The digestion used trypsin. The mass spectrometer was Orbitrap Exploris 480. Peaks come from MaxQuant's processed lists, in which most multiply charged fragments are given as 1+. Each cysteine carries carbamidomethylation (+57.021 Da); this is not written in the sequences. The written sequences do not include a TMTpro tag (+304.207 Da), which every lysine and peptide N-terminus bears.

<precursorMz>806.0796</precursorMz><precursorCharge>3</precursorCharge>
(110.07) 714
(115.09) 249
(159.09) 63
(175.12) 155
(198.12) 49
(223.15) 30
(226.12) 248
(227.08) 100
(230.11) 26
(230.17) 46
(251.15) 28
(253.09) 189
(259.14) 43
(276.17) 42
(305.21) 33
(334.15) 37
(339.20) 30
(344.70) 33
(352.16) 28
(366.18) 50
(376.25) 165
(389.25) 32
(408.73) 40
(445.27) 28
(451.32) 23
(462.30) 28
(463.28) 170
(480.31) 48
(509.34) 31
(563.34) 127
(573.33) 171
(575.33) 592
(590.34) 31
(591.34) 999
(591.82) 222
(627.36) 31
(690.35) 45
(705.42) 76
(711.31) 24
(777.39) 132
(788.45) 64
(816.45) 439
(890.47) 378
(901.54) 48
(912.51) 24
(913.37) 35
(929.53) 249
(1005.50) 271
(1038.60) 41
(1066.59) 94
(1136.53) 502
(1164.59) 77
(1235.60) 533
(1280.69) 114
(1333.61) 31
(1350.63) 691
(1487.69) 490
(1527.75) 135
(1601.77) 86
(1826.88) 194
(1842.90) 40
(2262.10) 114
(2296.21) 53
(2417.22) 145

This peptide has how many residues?
Its length is 18 residues.

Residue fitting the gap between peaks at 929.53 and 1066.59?
Gap of 137.06 observed, consistent with residue mass 137.06 for histidine (H).

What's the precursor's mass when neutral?
Result 2415.217 Da; calc: (m/z − 1.00728) × 3.

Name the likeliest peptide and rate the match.
1. ASQPQLHDVMDISDWITR	very strong, 99%

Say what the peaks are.
110.07	imm H
159.09	imm W
175.12	y1
198.12	int(QP-28)
223.15	int(LH-28)
226.12	int(QP)
251.15	int(LH)
253.09	int(HD)
259.14	y2-17
276.17	y2
305.21	intact tag
339.20	int(PQL)
352.16	int(HDV)
366.18	int(LHD)
376.25	b1
389.25	y3
445.27	b2-18
463.28	b2
563.34	a3
573.33	b3-18
575.33	y4
591.34	b3
690.35	y5
777.39	y6
788.45	a5
816.45	b5
890.47	y7
901.54	a6
912.51	b6-17
929.53	b6
1005.50	y8
1038.60	a7
1066.59	b7
1136.53	y9
1164.59	b8-17
1235.60	y10
1280.69	b9
1333.61	y11-17
1350.63	y11
1487.69	y12

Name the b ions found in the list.
b1, b2, b3, b5, b6, b7 and b9.